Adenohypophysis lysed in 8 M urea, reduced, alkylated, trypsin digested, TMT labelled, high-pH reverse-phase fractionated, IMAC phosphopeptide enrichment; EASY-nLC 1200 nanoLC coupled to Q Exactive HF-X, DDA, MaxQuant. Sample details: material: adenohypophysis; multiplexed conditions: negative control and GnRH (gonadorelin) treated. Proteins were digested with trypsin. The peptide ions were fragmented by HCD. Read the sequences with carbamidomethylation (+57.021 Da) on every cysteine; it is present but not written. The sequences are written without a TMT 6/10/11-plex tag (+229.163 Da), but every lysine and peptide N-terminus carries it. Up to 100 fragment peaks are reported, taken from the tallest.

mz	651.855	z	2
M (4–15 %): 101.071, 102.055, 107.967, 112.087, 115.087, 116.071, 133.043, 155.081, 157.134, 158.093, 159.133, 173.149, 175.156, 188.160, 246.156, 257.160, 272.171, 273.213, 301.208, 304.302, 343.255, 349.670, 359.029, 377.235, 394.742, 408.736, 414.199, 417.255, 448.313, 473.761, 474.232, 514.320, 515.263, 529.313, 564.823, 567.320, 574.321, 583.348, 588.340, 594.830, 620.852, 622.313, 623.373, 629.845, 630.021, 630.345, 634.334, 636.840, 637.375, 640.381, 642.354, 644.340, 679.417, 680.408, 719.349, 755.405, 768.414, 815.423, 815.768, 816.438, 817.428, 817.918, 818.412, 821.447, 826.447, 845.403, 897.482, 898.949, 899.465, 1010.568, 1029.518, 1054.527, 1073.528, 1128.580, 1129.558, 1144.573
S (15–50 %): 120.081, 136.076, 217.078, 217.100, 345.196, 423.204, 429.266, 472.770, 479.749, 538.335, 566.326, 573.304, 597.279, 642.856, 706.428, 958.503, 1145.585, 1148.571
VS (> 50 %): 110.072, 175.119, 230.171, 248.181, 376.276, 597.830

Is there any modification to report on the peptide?
Negative.

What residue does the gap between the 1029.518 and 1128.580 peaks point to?
A difference of 99.062 is observed; it matches valine (V), residue mass 99.068.

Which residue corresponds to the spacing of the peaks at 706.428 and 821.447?
That is a gap of 115.019, so it matches aspartate (D) (residue mass 115.027).

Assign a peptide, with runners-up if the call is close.
DHDTFLAVR
Posterior probability: 99%
Also possible: n/a

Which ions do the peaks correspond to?
| m/z | ion |
|---|---|
| 110.072 | imm. H |
| 112.087 | imm. R-NH3 |
| 120.081 | imm. F |
| 158.093 | y1-NH3 |
| 175.119 | y1 |
| 230.171 | whole tag |
| 257.160 | y2-NH3 |
| 345.196 | b1 |
| 349.670 | b4++ |
| 414.199 | b5-H2O++ |
| 423.204 | b5++ |
| 479.749 | b6++ |
| 515.263 | b7++ |
| 588.340 | y5-NH3 |
| 597.279 | b3 |
| 642.856 | p-H2O++ |
| 706.428 | y6 |
| 821.447 | y7 |
| 845.403 | b5 |
| 958.503 | y8 |
| 1029.518 | b7 |
| 1128.580 | b8 |

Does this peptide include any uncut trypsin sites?
Missed sites: 0.

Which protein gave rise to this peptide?
Lman2 protein (Lman2, B0BNG3), residues 212 to 220.

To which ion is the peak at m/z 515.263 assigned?
m/z 515.263 is identified as b7++, representing the first 7 residues (DHDTFLA), charge 2+.

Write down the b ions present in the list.
b1, b3, b4, b5, b6, b7 and b8.